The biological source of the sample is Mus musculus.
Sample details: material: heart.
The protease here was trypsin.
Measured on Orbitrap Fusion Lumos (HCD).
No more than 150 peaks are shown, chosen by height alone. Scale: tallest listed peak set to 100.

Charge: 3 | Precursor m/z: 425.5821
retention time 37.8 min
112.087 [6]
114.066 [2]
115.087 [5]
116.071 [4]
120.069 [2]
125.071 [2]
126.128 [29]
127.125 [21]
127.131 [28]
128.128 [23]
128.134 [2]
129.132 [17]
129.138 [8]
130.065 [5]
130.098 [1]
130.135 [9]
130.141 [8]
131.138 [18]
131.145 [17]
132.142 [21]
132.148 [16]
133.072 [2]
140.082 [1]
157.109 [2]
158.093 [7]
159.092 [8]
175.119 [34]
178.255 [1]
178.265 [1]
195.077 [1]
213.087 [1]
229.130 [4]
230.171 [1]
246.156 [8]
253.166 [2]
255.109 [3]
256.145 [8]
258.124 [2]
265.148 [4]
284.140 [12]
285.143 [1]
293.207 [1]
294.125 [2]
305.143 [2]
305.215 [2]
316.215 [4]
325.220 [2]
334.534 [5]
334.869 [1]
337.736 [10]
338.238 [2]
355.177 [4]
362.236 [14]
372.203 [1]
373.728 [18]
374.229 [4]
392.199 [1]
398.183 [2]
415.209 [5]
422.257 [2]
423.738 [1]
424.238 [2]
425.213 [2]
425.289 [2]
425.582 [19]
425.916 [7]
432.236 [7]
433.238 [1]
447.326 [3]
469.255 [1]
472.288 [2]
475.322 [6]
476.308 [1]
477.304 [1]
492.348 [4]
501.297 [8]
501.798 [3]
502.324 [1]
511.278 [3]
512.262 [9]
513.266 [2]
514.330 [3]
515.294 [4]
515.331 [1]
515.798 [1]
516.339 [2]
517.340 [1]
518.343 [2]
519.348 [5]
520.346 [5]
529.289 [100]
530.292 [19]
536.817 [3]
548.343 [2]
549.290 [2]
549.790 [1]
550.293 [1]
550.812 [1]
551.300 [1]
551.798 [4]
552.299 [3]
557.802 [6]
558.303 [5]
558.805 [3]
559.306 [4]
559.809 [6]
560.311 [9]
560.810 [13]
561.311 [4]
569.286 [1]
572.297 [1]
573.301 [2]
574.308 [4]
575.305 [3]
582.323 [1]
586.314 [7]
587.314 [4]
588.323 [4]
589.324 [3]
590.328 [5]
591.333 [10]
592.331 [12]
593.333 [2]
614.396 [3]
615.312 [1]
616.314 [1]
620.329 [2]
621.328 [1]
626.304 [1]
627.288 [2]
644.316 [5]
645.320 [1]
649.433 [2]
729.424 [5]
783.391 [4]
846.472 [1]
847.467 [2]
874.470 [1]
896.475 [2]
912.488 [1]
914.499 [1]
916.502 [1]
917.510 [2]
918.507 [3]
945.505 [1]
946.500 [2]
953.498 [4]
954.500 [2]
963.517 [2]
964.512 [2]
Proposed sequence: [TMTpro]-GLRDPWAR
Confidence: 99%
Other candidates: none
PTMs: a TMTpro tag on the N-terminus
Elemental formula: C51[13C]7H92N16[15N]2O14
Calculated mass: 1273.7216 Da
Precursor error: +2.3 ppm
Bonds covered: 7 of 7
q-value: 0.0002
Species: Mus musculus
Stretches of unproven order: none
Ion assignments:
112.087,imm R-NH3
126.128,reporter ion
127.125,reporter ion
127.131,reporter ion
128.128,reporter ion
128.134,reporter ion
129.132,reporter ion
129.138,reporter ion
130.135,reporter ion
130.141,reporter ion
131.138,reporter ion
131.145,reporter ion
132.142,reporter ion
132.148,reporter ion
157.109,y1-H2O+
158.093,y1-NH3+
159.092,imm W
175.119,y1+
213.087,DP internal
229.130,y2-NH3+
246.156,y2+
256.145,PW-CO internal
258.124,WA internal
265.148,y4++
284.140,PW internal
285.143,PW internal isotope
305.215,whole tag
316.215,b3++
355.177,PWA internal
362.236,b1+
373.728,b4++
374.229,b4++ isotope
392.199,y6-NH3++
415.209,y3-NH3+
422.257,b5++
425.582,prec+++
425.916,prec+++ isotope
432.236,y3+
433.238,y3+ isotope
447.326,a2+
475.322,b2+
511.278,y4-H2O+
512.262,y4-NH3+
513.266,y4-NH3+ isotope
515.294,b6++
515.798,b6++ isotope
529.289,y4+
530.292,y4+ isotope
550.812,b7++
614.396,b3-NH3+
626.304,y5-H2O+
627.288,y5-NH3+
644.316,y5+
645.320,y5+ isotope
729.424,b4-NH3+
783.391,y6-NH3+
896.475,y7-NH3+